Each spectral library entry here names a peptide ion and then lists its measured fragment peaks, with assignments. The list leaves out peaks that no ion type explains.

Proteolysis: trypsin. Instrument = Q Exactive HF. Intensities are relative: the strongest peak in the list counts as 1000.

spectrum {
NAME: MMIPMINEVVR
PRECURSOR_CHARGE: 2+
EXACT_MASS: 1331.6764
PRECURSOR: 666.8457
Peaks
[104.053:63] (immonium M)
[175.118:110] (y1)
[201.105:97] (internal PM-CO)
[229.100:106] (internal PM)
[235.092:392] (a2)
[263.087:441] (b2)
[373.254:33] (y3)
[376.173:38] (b3)
[479.261:188] (y8++)
[616.341:102] (y5)
[729.424:170] (y6)
[860.462:144] (y7)
[940.487:30] (y8-NH3)
[957.515:1000] (y8)
}
ID confidence: 99%

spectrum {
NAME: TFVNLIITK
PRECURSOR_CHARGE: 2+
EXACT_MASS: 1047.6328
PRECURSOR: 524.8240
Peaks
[120.080:518] (immonium F)
[129.101:101] (y1-H2O)
[130.086:65] (y1-NH3)
[147.112:121] (y1)
[199.179:51] (internal LI-CO)
[214.117:99] (internal VN)
[221.127:1000] (a2)
[227.175:38] (internal LI)
[228.133:49] (internal NL)
[248.160:124] (y2)
[249.122:260] (b2)
[327.201:219] (internal VNL)
[341.218:116] (internal NLI)
[348.189:43] (b3)
[361.242:171] (y3)
[440.284:95] (internal VNLI)
[474.325:60] (y4)
[587.411:38] (y5)
[800.519:309] (y7)
}
ID confidence: 99%

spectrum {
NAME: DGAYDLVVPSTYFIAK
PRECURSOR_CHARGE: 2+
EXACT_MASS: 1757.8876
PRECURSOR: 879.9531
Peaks
[136.075:446] (immonium Y)
[173.055:385] (b2)
[201.121:127] (y2-NH3)
[244.091:634] (b3)
[279.096:95] (internal YD)
[449.198:106] (internal PSTY)
[478.304:156] (y4)
[504.167:149] (b5-H2O)
[522.181:215] (b5)
[596.271:205] (internal PSTYF)
[617.256:99] (b6-H2O)
[635.262:173] (b6)
[641.360:109] (y5)
[709.348:219] (internal PSTYFI)
[734.337:141] (b7)
[926.498:1000] (y8)
[1025.563:662] (y9)
[1124.626:299] (y10)
}
ID confidence: 99%

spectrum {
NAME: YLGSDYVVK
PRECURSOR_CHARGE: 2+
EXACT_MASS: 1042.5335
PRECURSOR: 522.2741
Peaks
[129.102:43] (y1-H2O)
[130.086:28] (y1-NH3)
[136.075:1000] (immonium Y)
[147.112:58] (y1)
[235.143:25] (internal YV-CO)
[242.076:19] (internal GSD-H2O)
[246.180:91] (y2)
[249.159:452] (a2)
[260.087:48] (internal GSD)
[263.138:26] (internal YV)
[277.154:56] (b2)
[345.247:55] (y3)
[378.167:20] (internal DYV)
[423.150:90] (internal GSDY)
[508.312:61] (y4)
[710.362:24] (y6)
[749.372:19] (y7-H2O)
[767.390:338] (y7)
[880.475:86] (y8)
}
ID confidence: 99%

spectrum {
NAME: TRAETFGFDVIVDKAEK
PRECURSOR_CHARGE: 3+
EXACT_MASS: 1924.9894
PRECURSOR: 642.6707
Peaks
[120.080:836] (immonium F)
[129.102:295] (y1-H2O)
[130.086:297] (y1-NH3)
[147.112:206] (y1)
[263.102:145] (internal FD)
[320.123:155] (internal GFD)
[347.190:105] (y3)
[475.282:179] (y4)
[559.281:143] (b5)
[590.317:276] (y5)
[678.354:109] (a6)
[689.381:666] (y6)
[706.347:290] (b6)
[763.369:609] (b7)
[802.465:512] (y7)
[901.526:127] (y8)
[910.445:119] (b8)
[1016.543:159] (y9)
[1025.464:1000] (b9)
[1124.548:227] (b10)
}
ID confidence: 99%

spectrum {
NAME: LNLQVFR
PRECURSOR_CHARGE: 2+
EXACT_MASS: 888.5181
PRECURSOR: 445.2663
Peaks
[120.080:341] (immonium F)
[175.118:449] (y1)
[200.139:225] (a2)
[211.107:245] (b2-NH3)
[228.133:662] (b2)
[305.160:204] (y2-NH3)
[322.185:188] (y2)
[341.218:139] (b3)
[421.253:628] (y3)
[532.285:168] (y4-NH3)
[549.313:652] (y4)
[662.397:1000] (y5)
[759.408:178] (y6-NH3)
[776.436:676] (y6)
}
ID confidence: 99%